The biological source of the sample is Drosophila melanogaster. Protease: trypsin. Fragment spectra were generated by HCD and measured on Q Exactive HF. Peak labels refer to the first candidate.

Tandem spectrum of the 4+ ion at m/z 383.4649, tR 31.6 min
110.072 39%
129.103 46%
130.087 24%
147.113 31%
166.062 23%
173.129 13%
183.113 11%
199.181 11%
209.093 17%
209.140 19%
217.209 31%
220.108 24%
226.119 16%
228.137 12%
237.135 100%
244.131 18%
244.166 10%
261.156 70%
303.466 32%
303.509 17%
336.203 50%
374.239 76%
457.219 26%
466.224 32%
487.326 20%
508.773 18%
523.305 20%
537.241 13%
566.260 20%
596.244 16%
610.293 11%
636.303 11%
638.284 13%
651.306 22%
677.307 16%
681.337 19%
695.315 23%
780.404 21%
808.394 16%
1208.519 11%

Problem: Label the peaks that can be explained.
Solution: 147.113 is y1 +K; 261.156 is y2 +N; 374.239 is y3 +I; 487.326 is y4 +I; 244.166 is y4^2; 237.135 is b2 +VH; 336.203 is b3 +V; 466.224 is b10^2; 129.103 is y1-H2O; 130.087 is y1-NH3; 244.131 is y2-NH3; 457.219 is b10-H2O^2; 209.140 is a2; 228.137 is int. IN; 110.072 is H immonium

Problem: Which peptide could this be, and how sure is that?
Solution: VHVAGGDHTGIIINK
Conf.: secure, 99%
Close rivals: nothing close